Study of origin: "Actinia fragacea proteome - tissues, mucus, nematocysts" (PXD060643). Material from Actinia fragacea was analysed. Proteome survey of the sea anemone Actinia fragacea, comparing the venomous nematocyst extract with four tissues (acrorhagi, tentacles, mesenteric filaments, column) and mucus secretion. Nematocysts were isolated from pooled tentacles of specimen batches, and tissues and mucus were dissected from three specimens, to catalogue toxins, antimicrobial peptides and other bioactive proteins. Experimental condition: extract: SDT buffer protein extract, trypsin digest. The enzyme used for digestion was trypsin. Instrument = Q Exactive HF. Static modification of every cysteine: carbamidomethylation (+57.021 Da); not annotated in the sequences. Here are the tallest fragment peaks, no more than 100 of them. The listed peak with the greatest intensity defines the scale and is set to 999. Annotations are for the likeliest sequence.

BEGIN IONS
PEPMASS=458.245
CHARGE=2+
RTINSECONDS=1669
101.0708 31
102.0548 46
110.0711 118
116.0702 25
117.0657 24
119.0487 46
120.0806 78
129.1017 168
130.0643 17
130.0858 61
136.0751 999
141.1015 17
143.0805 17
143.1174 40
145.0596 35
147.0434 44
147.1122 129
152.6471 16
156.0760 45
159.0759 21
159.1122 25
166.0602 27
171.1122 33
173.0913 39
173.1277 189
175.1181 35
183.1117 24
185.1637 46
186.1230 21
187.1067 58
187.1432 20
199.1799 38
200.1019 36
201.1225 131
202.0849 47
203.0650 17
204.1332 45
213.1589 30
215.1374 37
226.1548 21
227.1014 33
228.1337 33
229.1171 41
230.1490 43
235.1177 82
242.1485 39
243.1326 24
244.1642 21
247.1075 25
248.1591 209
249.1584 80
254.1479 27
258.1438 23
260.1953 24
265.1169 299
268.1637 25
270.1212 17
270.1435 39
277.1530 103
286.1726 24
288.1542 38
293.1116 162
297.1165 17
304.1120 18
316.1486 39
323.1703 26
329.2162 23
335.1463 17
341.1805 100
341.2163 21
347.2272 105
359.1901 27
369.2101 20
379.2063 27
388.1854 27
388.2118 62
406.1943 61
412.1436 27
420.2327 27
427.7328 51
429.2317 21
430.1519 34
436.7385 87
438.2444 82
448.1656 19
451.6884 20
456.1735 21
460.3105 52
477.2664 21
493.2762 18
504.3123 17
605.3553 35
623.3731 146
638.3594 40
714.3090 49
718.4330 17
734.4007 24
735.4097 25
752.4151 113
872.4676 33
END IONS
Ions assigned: Y immonium (136.0751), a2 (265.1169), y2 (248.1591), VT-CO internal (173.1277), y1-H2O (129.1017), b2 (293.1116), y5 (623.3731), VT internal (201.1225), y1 (147.1122), y6 (752.4151), y3 (347.2272), YL internal (277.1530), YL-CO internal (249.1584), EYL internal (406.1943), y1-NH3 (130.0858), y4 (460.3105), E immonium (102.0548), LV-CO internal (185.1637), y2-H2O (230.1490), LV internal (213.1589), EYL-H2O internal (388.1854), VT-H2O internal (183.1117), y6-H2O (734.4007), y3-H2O (329.2162), b3 (456.1735), YLVT internal (477.2664)
Proposed peptides:
* YEYLVTK	very high, 99%
Modified residues: none
Elemental formula: C44H66N8O13
Matched intensity: 56%
Cleavage: one end was not made by the enzyme